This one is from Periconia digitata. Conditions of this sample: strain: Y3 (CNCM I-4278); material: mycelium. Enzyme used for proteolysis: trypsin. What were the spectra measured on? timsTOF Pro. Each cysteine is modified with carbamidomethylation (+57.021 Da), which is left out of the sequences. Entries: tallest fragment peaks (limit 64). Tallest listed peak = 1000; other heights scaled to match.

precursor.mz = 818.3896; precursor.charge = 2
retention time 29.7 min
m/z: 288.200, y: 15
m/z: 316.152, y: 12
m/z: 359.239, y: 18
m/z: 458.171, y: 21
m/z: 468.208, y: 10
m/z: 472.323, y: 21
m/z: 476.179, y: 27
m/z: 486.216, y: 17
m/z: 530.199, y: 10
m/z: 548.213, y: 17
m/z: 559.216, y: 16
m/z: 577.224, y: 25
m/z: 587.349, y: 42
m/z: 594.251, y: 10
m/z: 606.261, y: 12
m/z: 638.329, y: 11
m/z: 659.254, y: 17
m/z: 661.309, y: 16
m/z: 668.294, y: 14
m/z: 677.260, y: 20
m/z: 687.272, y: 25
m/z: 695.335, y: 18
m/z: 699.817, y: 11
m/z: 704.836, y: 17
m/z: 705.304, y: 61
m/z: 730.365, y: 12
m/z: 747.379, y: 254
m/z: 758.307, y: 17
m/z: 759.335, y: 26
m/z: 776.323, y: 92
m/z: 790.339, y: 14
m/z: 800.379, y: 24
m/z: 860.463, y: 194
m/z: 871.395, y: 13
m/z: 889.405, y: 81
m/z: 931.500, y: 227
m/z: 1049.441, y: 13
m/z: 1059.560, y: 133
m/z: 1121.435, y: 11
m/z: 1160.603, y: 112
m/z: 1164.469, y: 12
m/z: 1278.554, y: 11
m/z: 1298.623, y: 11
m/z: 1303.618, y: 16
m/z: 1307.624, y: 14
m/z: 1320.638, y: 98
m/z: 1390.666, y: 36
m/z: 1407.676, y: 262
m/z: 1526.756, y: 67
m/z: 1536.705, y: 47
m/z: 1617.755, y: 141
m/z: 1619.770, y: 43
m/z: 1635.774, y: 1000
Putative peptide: VESCTQAICDLALR 99%
Modified residues: only the fixed ones
Chemical formula: C66H114N20O24S2
Backbone bonds with an ion: 12 of 13
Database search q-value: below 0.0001
Observed mass: 1634.765 Da
Order not shown by the fragments: L13-R14
Peak identities:
y2: 288.200
b3: 316.152
y3: 359.239
b4-H2O: 458.171
y4: 472.323
b4: 476.179
b5-H2O: 559.216
b5: 577.224
y5: 587.349
b6-H2O: 687.272
y12-H2O^2: 695.335
y6: 747.379
b7-H2O: 758.307
b7: 776.323
y7: 860.463
b8-H2O: 871.395
b8: 889.405
y8: 931.500
b9: 1049.441
y9: 1059.560
y10: 1160.603
b10: 1164.469
y11-NH3: 1303.618
y11: 1320.638
y12: 1407.676
y13: 1536.705
p: 1635.774